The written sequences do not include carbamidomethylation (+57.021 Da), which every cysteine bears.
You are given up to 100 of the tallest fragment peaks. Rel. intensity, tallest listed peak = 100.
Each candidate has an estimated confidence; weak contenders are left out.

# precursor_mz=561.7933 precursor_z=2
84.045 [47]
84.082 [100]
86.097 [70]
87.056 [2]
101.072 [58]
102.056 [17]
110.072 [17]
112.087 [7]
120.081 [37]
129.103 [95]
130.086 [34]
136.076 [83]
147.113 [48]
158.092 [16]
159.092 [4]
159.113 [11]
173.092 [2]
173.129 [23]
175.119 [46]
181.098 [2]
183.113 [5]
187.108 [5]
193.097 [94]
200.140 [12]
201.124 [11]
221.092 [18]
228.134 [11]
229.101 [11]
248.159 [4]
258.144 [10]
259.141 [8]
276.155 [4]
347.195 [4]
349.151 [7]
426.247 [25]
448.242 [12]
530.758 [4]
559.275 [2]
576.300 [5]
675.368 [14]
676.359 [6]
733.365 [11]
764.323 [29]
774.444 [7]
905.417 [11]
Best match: GYQVVQTAEK
Confidence in the match: secure, 99%
Alternative assignments: none
Theoretical neutral mass: 1121.5717 Da
Error: +0.3 ppm
Intensity explained: 63%
Cleavages seen: 8 of 9
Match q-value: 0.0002
Peak assignments:
  84.082 imm(K-NH3)
  129.103 y1-H2O
  193.097 a2
  136.076 imm(Y)
  101.072 imm(Q)
  147.113 y1
  84.045 imm(E-H2O)
  130.086 y1-NH3
  221.092 b2
  102.056 imm(E)
  675.368 y6
  448.242 y4
  258.144 y2-H2O
  774.444 y7
  349.151 b3
  576.300 y5
  347.195 y3
  276.155 y2
  559.275 y5-NH3

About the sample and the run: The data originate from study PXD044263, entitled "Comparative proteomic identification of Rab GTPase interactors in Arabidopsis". Sampled organism(s): Arabidopsis thaliana. Recorded for this sample: strain: Col-0; material: roots; treatment: naphthyl acetic acid; dose: 5 µM; time: 3 days after treatment (17 days growth); medium: 0.3x Murashige and Skoog, 1% sucrose, liquid; extract: anti-GFP co-immunoprecipitation of crosslinked microsomes. Digestion enzyme: trypsin. Run on Q Exactive.